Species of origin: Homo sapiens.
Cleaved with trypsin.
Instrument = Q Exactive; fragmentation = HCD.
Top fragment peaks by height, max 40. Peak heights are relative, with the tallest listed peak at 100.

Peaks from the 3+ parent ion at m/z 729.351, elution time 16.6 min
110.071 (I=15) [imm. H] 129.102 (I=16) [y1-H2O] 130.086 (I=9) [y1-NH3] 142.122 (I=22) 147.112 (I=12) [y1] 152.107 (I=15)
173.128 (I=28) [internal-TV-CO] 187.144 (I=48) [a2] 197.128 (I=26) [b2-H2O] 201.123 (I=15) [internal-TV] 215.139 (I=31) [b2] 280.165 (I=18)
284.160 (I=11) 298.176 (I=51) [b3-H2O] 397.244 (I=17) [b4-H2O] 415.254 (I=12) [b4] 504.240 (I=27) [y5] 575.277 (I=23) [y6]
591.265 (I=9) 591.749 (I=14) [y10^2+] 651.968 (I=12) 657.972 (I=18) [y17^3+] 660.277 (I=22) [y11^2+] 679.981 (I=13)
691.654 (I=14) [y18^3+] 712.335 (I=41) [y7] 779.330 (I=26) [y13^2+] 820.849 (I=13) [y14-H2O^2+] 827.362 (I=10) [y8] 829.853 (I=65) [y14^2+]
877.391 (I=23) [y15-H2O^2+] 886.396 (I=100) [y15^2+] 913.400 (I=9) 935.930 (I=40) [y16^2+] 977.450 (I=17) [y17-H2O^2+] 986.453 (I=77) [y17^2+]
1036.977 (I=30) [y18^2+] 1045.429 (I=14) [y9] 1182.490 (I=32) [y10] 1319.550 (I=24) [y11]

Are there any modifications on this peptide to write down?
Yes, the peptide has dioxidation on W11.

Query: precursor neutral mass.
2185.031 Da, which is the difference m/z − 1.00728 multiplied by 3.

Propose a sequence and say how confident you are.
LTTVLTTHHHW[Dioxidation]DHAGGNEK
Confidence in the match: 90%